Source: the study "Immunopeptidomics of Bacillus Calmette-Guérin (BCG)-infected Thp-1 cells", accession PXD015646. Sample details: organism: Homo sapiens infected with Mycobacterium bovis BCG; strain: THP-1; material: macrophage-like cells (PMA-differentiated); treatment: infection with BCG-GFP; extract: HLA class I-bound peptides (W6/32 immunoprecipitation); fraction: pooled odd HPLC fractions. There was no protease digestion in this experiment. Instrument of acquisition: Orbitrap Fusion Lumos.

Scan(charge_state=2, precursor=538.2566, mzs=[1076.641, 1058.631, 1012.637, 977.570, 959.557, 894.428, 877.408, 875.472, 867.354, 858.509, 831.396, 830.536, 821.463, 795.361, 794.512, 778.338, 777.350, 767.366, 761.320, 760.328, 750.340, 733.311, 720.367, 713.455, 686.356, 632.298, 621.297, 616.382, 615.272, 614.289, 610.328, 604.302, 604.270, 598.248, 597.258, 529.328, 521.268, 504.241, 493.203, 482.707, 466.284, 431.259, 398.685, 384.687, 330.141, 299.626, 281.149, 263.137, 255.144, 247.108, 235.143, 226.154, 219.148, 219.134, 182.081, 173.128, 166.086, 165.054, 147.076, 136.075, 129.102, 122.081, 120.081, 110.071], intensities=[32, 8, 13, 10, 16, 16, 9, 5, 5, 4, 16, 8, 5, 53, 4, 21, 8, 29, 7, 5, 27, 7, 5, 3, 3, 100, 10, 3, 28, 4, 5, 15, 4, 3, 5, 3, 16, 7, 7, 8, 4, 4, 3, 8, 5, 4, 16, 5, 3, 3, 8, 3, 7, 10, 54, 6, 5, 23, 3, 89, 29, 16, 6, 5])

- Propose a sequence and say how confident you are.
  SSKSNQYVY (confidence 0.99)

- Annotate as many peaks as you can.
  136.075 is imm. Y, 147.076 is a2, 182.081 is y1, 263.137 is y2-H2O, 281.149 is y2, 330.141 is int(SNQ), 493.203 is int(SNQY), 504.241 is b5, 604.302 is a6, 614.289 is b6-H2O, 615.272 is b6-NH3, 632.298 is b6, 767.366 is a7, 777.350 is b7-H2O, 778.338 is b7-NH3, 795.361 is b7, 877.408 is b8-NH3, 894.428 is b8